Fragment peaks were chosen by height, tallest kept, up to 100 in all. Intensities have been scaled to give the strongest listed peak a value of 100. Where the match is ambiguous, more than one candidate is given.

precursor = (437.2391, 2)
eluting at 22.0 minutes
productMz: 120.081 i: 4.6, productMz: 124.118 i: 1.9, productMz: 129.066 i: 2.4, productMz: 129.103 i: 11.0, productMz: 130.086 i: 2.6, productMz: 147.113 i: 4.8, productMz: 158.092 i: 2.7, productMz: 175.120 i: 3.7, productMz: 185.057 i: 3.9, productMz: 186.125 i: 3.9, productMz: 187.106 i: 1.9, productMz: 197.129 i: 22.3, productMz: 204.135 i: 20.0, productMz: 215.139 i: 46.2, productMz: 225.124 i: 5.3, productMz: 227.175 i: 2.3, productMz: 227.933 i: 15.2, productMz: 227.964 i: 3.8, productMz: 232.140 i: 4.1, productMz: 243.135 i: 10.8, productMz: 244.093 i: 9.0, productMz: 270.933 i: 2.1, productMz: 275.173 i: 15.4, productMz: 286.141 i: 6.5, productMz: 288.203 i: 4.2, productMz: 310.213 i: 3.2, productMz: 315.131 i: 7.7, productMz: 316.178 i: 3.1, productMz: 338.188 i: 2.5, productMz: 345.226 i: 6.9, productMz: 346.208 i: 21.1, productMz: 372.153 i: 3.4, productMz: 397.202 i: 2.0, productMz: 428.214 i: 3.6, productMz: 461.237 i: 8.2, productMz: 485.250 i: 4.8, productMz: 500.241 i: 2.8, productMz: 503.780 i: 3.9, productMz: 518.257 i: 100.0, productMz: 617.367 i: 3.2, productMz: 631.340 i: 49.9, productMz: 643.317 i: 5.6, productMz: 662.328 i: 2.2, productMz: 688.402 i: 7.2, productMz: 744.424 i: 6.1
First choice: ELIGDAAGK
P(correct): 0.99
Also possible: n/a
Formula: C37H64N10O14; Precursor mass error: +3.8 ppm; Cleavages seen: 8 of 8; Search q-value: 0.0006; Residues whose order the peaks leave open: none
Explained peaks: 129.066: int. AG | 129.103: y1-H2O | 130.086: y1-NH3 | 147.113: y1 | 186.125: y2-H2O | 187.106: y2-NH3 | 204.135: y2 | 215.139: a2 | 225.124: b2-H2O | 227.175: int. LI | 243.135: b2 | 244.093: int. GDA | 275.173: y3 | 286.141: int. IGD | 315.131: int. GDAA | 316.178: y7^2 | 346.208: y4 | 461.237: y5 | 500.241: y6-H2O | 518.257: y6 | 631.340: y7 | 744.424: y8

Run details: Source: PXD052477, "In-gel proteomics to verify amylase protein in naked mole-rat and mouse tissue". The study's record names Mus musculus and Heterocephalus glaber. Conditions of this sample: extract: in-gel tryptic digest. The digest was prepared with trypsin. Note that the data were acquired on Orbitrap Exploris 480 with HCD fragmentation.